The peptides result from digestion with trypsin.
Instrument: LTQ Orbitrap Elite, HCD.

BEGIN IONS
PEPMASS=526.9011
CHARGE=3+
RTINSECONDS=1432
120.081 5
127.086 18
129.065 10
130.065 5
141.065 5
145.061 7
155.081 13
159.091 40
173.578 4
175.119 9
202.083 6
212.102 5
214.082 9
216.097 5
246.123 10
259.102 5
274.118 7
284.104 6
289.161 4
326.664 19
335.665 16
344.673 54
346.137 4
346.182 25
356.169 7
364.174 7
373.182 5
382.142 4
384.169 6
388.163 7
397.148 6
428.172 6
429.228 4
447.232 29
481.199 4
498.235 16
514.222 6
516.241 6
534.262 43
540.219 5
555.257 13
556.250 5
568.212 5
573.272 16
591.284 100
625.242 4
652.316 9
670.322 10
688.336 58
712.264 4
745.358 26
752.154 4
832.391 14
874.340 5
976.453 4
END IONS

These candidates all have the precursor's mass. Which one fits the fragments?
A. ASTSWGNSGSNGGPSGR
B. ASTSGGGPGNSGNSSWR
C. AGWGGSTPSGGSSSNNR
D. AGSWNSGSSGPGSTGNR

Select D (AGSWNSGSSGPGSTGNR). Totals of matched b and y ions: 1 for A, 1 for B, 3 for C and 14 for D.

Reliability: 0.99
Peak assignments:
  127.086 GP-CO internal
  129.065 b2
  145.061 GS internal
  155.081 GP internal
  159.091 Imm-W
  175.119 y1
  202.083 NS internal
  212.102 GPG internal
  216.097 b3
  246.123 SW-CO internal
  259.102 NSG internal
  274.118 SW internal
  289.161 y2
  335.665 y7-H2O++
  344.673 y7++
  346.137 NSGS internal
  346.182 y3
  364.174 y8-H2O++
  373.182 y8++
  384.169 b4-H2O
  388.163 SWN internal
  447.232 y4
  514.222 PGSTGN internal
  534.262 y5
  573.272 y6-H2O
  591.284 y6
  670.322 y7-H2O
  688.336 y7
  745.358 y8
  832.391 y9
  874.340 b10-NH3
  976.453 y11